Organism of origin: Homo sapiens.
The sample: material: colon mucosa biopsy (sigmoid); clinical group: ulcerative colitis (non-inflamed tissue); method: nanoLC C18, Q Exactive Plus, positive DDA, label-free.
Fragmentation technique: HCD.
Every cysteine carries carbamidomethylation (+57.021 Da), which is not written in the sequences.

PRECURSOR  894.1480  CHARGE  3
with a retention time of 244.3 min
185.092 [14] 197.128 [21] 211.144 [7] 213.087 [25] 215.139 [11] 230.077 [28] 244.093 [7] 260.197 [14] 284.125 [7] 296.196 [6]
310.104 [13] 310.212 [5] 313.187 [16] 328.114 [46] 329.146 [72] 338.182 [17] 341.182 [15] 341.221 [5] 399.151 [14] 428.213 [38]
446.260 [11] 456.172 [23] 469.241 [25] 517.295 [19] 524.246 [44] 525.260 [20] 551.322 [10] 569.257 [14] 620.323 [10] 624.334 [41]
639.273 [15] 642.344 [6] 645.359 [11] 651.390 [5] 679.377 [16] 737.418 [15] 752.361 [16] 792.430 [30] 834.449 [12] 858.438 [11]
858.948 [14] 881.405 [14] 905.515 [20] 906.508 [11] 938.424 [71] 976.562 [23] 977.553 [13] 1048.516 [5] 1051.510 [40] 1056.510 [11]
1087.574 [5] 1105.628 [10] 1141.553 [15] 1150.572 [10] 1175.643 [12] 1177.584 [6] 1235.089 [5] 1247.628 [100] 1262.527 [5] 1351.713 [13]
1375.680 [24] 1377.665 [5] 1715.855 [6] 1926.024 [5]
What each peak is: 338.182 -> y2 | 524.246 -> y4 | 639.273 -> y5 | 752.361 -> y6 | 881.405 -> y7 | 938.424 -> y8 | 1051.510 -> y9 | 1150.572 -> y10 | 1247.628 -> y11 | 1375.680 -> y13 | 1715.855 -> y17 | 858.438 -> y17++ | 1926.024 -> y19 | 230.077 -> b2 | 329.146 -> b3 | 428.213 -> b4 | 642.344 -> b6 | 624.334 -> b6-H2O | 737.418 -> b7-H2O | 185.092 -> int PS | 197.128 -> int PV | 211.144 -> int IP | 215.139 -> int IT | 310.212 -> int PVI | 341.182 -> int PSGV | 469.241 -> int PSGVGA | 551.322 -> int PLPSGV | 858.948 -> y17++ isotope
Peptide: NDVVITIPLPSGVGAPVIGEIDGEYR [secure, 99%]
Chemical formula: C120H194N30O39 | Mass error: +3.8 ppm | Share of listed intensity explained: 59% | Protein: Coatomer subunit delta (ARCN1, P48444) | Position in protein: 405-430 | Species: Homo sapiens